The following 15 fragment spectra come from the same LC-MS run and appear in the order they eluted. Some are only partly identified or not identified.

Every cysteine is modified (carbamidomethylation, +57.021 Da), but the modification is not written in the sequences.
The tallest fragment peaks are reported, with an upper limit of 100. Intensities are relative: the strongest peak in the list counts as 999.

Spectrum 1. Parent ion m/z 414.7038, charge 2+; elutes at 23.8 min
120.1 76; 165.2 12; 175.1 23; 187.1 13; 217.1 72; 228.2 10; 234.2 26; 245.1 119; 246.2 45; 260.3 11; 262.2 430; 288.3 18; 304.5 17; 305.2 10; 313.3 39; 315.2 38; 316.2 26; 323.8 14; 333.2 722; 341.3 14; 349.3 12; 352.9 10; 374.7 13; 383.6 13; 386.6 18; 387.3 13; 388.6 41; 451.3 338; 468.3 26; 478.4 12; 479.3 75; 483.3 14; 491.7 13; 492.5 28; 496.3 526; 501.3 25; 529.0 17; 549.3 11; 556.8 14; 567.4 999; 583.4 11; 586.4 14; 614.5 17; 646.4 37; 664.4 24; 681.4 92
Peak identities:
y_1	175.1
y_2	262.2
y_4	496.3
y_6	681.4
b_5	567.4
y_2-NH3	245.1
y_6-NH3	664.4
a_4	468.3
y_3 or b_3	333.2
Proposed peptide: FGQYASR (confidence 85%)
Precursor mass error: +0.5 ppm
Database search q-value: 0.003

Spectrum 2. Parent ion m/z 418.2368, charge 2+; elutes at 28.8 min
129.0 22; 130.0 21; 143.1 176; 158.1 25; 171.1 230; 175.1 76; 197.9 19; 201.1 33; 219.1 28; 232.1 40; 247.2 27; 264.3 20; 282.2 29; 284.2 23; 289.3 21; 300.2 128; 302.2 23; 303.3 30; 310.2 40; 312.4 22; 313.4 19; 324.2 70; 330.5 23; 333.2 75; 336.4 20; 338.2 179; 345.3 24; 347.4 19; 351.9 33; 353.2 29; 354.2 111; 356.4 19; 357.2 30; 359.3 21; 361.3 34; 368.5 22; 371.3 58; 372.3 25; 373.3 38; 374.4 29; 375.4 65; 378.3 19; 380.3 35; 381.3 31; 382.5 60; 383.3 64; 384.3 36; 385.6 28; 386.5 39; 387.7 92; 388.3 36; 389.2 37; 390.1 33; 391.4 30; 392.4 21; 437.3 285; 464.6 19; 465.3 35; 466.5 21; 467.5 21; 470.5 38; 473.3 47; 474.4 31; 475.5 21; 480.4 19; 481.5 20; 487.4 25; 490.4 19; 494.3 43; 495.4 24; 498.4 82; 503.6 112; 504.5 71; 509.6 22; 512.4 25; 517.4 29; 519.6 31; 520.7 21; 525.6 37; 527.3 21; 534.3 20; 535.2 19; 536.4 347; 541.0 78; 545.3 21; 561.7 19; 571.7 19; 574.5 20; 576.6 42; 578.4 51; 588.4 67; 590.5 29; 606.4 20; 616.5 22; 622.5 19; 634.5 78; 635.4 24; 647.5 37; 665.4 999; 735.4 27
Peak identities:
y_1	175.1
y_2	338.2
y_3	437.3
y_4	536.4
y_5	665.4
b_2	171.1
b_3	300.2
b_5	498.4
y_1-NH3	158.1
b_3-H2O	282.2
a_2	143.1
Proposed peptide: AVEVVYR (confidence 95%)
Precursor mass error: -1.1 ppm
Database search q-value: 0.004

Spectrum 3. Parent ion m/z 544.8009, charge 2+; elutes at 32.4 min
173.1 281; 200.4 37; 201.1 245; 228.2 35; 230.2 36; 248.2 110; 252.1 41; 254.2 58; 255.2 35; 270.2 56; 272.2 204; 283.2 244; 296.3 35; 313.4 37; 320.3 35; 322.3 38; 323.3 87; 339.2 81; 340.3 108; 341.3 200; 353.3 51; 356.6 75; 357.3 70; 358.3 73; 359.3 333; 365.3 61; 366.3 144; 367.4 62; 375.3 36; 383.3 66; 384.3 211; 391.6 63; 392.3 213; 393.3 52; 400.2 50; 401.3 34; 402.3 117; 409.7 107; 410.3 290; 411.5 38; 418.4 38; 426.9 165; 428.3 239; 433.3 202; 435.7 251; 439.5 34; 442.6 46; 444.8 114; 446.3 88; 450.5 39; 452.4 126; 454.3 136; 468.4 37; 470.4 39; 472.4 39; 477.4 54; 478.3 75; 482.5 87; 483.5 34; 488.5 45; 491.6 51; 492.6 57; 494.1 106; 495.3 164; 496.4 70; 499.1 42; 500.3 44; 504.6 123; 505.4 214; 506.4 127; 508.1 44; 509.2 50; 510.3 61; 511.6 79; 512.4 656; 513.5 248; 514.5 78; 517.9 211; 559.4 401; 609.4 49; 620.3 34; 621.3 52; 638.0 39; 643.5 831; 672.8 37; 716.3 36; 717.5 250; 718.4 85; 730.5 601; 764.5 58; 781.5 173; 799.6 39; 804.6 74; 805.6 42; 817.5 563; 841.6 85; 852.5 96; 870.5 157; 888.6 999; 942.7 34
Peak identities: no ion series assigned
Proposed peptide: unidentified

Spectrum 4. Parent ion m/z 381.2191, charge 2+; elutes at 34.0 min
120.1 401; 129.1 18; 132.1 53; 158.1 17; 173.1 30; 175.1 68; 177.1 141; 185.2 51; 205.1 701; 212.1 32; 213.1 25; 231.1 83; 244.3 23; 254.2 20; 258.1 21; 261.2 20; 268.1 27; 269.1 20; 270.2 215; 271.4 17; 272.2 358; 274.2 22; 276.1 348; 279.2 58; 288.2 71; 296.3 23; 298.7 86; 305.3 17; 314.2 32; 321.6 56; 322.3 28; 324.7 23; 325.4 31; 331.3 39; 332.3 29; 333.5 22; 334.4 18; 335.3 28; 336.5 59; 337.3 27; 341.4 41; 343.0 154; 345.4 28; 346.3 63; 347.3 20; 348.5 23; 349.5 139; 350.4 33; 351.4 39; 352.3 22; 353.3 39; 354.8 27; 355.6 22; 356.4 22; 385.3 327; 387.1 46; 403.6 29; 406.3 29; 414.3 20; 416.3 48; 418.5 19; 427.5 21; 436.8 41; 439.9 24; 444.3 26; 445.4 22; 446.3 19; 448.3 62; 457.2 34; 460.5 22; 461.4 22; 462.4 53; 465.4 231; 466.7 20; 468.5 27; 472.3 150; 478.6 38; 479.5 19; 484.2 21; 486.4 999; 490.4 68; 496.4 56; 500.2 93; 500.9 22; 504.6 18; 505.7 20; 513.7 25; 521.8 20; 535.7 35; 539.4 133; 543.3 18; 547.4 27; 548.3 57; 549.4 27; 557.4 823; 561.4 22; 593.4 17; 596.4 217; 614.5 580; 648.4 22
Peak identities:
y_1	175.1
y_2	272.2
y_3	385.3
y_4	486.4
y_5	557.4
y_6	614.5
b_2	205.1
b_3	276.1
b_5	490.4
y_5-H2O	539.4
y_5-H2O++	270.2
y_6-H2O	596.4
y_6-H2O++	298.7
b_3-H2O	258.1
b_5-H2O	472.3
a_2	177.1
Proposed peptide: FGATLPR (confidence 95%)
Precursor mass error: +0.6 ppm
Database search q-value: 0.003

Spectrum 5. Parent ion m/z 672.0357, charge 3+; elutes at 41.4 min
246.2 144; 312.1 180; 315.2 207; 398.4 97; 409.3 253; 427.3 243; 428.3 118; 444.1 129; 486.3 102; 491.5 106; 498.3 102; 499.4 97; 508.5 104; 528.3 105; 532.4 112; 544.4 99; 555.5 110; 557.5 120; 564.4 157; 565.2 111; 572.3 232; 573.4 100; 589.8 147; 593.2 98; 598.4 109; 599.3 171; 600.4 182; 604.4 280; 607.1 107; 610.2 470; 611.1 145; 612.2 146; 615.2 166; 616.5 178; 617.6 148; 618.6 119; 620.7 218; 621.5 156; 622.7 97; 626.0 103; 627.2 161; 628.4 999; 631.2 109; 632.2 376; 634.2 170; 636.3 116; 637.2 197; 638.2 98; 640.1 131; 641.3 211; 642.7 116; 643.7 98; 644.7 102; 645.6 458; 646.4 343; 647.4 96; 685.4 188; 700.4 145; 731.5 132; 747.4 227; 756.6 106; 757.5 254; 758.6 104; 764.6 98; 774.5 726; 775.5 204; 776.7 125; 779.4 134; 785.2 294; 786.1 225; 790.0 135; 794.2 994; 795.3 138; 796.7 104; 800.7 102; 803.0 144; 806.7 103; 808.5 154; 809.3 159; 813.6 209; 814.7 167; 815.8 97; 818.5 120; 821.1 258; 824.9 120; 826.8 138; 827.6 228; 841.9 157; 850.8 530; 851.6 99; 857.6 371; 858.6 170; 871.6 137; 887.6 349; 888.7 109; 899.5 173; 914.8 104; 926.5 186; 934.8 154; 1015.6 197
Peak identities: no ion series assigned
Proposed peptide: none found

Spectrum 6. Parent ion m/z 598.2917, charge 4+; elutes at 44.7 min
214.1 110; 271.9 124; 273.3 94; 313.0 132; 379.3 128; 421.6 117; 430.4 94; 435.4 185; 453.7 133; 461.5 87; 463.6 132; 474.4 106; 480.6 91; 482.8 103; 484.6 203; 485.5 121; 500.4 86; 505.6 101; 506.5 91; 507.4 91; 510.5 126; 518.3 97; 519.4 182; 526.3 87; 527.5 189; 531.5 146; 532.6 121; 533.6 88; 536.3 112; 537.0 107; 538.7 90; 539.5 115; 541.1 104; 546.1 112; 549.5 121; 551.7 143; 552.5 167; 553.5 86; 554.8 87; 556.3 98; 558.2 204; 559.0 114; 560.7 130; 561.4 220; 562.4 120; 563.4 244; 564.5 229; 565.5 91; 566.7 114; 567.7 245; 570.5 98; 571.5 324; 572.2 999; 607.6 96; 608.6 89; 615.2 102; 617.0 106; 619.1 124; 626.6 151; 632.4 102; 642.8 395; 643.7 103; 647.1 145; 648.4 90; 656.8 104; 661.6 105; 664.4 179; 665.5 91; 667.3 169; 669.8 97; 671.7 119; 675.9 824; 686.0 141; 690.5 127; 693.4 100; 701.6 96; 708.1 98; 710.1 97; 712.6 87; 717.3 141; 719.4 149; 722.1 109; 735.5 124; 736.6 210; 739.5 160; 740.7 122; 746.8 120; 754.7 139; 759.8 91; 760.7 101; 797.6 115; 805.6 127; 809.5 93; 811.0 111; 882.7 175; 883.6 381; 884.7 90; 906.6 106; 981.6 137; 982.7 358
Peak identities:
y_15++	883.6
y_17++ or b_10	981.6
Proposed peptide: DDTPPVDAAVFVTRTDFCVHK (confidence 75%)

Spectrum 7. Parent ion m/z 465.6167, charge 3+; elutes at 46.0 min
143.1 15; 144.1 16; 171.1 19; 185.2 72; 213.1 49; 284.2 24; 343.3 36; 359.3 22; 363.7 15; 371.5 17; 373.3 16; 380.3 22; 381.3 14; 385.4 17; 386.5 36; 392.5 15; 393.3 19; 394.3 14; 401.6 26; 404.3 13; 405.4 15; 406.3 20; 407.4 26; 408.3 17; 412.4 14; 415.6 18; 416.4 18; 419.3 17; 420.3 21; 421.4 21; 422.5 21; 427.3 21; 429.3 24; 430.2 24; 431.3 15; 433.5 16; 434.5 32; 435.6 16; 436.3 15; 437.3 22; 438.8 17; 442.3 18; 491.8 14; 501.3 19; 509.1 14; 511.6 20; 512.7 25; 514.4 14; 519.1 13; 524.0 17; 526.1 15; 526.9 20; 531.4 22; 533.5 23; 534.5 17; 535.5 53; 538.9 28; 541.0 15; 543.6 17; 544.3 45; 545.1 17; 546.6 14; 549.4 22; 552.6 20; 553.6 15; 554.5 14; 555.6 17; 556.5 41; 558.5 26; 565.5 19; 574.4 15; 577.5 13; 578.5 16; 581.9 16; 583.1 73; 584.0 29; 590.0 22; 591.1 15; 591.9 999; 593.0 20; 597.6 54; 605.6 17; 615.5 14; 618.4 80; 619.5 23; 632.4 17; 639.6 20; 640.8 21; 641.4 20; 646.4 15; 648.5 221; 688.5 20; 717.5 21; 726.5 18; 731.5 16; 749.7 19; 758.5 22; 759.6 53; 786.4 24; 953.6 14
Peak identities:
y_3	343.3
y_5	556.5
y_9++	535.5
y_10++	591.9
y_11++	648.5
b_2	213.1
b_7++	420.3
a_2	185.2
Proposed peptide: VLIREDLNVPVK (confidence 90%)
Precursor mass error: -0.7 ppm
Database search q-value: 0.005

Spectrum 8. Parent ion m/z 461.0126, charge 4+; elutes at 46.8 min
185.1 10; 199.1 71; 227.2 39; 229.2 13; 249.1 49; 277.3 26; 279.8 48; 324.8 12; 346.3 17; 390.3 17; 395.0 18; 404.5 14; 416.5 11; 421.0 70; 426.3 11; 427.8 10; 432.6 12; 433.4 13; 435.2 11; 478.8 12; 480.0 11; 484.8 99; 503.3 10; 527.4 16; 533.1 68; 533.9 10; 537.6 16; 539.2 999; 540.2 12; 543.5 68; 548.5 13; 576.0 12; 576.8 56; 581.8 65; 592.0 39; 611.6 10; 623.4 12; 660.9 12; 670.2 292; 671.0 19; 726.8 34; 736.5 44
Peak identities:
y_5++	279.8
y_11++	592.0
y_13++	670.2
y_14++	726.8
y_14+++	484.8
y_15+++	539.2
b_2	227.2
a_2	199.1
Proposed peptide: LIYLGVSHTLADTPGKR (confidence 95%)
Precursor mass error: +0.3 ppm
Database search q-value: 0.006

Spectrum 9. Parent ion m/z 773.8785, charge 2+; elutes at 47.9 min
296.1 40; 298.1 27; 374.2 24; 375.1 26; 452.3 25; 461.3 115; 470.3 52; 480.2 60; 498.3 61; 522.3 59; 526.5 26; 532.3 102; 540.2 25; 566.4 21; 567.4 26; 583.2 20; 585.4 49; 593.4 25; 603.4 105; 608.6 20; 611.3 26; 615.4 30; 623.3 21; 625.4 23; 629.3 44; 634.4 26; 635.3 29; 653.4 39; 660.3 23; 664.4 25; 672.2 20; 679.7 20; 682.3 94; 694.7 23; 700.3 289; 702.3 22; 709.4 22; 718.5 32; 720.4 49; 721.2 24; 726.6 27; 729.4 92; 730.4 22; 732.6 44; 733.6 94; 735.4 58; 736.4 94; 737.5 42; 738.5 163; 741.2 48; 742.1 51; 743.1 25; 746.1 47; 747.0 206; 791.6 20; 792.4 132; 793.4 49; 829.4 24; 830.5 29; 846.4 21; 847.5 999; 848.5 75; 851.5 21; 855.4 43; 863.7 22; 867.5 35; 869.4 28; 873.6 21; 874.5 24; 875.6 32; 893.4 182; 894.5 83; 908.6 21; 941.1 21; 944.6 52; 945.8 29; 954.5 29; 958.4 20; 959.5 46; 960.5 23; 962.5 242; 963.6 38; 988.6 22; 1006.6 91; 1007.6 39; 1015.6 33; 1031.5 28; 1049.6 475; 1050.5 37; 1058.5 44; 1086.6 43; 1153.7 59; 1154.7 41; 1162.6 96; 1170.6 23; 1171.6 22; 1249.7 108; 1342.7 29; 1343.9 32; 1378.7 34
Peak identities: no ion series assigned
Proposed peptide: unidentified

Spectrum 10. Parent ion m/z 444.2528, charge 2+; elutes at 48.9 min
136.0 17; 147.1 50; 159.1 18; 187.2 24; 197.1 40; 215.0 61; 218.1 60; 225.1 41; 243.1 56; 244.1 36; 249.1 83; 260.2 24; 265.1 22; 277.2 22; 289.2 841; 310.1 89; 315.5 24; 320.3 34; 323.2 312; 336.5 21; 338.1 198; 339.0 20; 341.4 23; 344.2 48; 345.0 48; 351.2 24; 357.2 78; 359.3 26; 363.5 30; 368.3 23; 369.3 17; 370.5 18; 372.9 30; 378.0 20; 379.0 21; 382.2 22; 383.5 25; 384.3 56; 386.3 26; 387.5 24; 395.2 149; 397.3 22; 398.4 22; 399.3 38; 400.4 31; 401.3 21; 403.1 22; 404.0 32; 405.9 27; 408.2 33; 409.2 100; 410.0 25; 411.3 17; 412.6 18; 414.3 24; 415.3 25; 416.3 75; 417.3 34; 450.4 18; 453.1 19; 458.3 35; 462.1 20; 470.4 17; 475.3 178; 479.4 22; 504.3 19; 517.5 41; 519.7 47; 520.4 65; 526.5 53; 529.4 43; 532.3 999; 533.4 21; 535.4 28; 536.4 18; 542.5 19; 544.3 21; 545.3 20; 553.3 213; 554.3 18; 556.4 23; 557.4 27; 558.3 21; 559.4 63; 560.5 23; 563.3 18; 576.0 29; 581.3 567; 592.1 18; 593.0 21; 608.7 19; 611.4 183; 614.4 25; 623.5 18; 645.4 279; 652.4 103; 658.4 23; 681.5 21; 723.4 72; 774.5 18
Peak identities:
y_1	147.1
y_2	218.1
y_3	289.2
y_4	475.3
y_5	532.3
y_6	645.4
y_6++	323.2
b_2	243.1
b_2-H2O	225.1
b_3-H2O	338.1
b_4-H2O	395.2
b_5-H2O	581.3
b_6-H2O	652.4
b_7-H2O	723.4
y_5 iso1	533.4
Proposed peptide: ELLGWAAK (confidence 95%)
Precursor mass error: -0.2 ppm
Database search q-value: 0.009

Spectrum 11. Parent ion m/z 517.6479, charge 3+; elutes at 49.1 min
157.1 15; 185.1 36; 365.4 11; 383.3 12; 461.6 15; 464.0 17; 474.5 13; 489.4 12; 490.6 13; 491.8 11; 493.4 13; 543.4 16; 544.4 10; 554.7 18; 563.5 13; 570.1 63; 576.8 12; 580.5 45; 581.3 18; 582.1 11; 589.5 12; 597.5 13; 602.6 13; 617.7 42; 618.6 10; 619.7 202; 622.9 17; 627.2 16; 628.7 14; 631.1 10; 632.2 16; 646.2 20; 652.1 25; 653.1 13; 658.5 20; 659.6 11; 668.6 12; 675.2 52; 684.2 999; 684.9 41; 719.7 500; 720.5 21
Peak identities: no ion series assigned
Proposed peptide: unknown

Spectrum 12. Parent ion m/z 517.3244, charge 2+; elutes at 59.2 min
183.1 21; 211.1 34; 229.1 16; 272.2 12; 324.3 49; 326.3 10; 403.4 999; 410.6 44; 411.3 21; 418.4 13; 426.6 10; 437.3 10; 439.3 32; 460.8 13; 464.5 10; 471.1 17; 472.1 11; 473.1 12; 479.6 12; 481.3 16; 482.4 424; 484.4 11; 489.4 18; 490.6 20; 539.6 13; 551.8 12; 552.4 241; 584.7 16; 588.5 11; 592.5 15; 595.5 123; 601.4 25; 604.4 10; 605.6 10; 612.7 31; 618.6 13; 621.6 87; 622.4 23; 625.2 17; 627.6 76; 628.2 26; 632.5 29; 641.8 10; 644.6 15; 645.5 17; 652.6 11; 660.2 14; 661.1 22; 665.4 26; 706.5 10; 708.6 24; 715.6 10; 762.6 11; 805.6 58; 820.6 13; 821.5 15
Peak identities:
y_4	482.4
y_5	595.5
y_6	708.6
y_7	805.6
y_7++	403.4
b_4	439.3
b_5	552.4
b_2-H2O	211.1
b_6-NH3	632.5
a_4	411.3
Proposed peptide: LDPLLPIPR (confidence 95%)
Precursor mass error: +1.0 ppm
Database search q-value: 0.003

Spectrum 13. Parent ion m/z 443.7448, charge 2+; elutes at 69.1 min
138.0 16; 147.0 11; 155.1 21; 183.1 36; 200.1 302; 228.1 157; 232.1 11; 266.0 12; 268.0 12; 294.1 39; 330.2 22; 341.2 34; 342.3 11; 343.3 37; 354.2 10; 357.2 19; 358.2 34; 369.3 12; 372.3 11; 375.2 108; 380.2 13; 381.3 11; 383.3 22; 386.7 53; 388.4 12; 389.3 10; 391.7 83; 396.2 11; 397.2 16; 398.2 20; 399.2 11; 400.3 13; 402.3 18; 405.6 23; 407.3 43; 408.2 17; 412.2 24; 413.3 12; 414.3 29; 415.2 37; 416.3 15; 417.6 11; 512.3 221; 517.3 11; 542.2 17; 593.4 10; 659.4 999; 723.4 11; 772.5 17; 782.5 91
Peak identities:
y_2	294.1
y_4	512.3
y_5	659.4
y_5++	330.2
y_6++	386.7
b_2	228.1
b_3	375.2
b_3-NH3	358.2
a_2	200.1
Proposed peptide: NLFAFFK (confidence 75%)

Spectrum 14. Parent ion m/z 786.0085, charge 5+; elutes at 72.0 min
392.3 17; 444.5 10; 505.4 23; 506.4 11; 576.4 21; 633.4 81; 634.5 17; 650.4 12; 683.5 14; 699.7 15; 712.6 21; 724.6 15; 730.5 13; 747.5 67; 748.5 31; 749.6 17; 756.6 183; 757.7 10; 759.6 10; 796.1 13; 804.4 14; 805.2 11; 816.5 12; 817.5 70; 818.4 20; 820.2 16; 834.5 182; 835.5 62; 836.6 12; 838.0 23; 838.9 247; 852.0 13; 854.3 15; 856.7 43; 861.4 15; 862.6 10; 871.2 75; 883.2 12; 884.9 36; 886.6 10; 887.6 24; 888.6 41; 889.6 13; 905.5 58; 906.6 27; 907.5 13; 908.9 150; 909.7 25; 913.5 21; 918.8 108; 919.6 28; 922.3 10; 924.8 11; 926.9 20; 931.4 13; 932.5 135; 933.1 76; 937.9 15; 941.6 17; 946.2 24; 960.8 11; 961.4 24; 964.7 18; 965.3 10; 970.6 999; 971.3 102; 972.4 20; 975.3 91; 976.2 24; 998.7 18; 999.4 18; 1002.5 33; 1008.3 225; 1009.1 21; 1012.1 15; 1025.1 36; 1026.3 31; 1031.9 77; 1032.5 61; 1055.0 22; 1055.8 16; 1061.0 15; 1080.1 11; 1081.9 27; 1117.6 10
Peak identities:
y_4	505.4
y_5	576.4
y_6	633.4
y_7	747.5
y_8	834.5
y_9	905.5
b_18++	918.8
b_19++	975.3
b_26+++	908.9
b_27+++	932.5
y_8-NH3	817.5
b_28+++ or y_27-H2O+++	970.6
b_29+++ or y_28-H2O+++	1008.3
y_6 iso1	634.5
y_7 iso1	748.5
y_8-NH3 iso1	818.4
y_8 iso1	835.5
y_9 iso1	906.6
Proposed peptide: KGSGVVTAADIQLDHDVEIVNPDHVIANLASNGALNMK (confidence 98%)
Precursor mass error: +1.5 ppm
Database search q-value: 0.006

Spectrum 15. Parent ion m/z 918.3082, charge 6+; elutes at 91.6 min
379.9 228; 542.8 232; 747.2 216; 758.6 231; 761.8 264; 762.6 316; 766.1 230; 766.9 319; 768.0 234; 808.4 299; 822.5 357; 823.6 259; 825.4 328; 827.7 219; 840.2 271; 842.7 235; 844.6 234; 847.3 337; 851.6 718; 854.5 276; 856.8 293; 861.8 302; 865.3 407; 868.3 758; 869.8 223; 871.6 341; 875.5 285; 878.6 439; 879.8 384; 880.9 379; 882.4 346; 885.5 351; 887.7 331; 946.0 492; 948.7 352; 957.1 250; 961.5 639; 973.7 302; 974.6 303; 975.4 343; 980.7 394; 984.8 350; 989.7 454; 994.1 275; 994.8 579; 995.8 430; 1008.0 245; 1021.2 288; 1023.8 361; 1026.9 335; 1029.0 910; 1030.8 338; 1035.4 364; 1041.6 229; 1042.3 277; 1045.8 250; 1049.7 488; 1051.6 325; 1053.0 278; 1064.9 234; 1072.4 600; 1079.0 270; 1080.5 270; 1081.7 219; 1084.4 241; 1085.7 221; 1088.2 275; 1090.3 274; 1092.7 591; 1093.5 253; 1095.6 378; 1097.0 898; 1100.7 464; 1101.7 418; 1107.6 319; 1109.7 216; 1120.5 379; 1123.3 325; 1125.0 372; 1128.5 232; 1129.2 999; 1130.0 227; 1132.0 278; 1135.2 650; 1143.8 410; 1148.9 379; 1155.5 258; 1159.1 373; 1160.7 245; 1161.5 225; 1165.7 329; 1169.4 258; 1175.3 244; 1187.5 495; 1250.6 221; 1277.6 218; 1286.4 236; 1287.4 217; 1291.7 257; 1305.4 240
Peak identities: no ion series assigned
Proposed peptide: no peptide assigned

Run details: The proteins underwent trypsin digestion. Fragment m/z values are accurate only to about 0.5.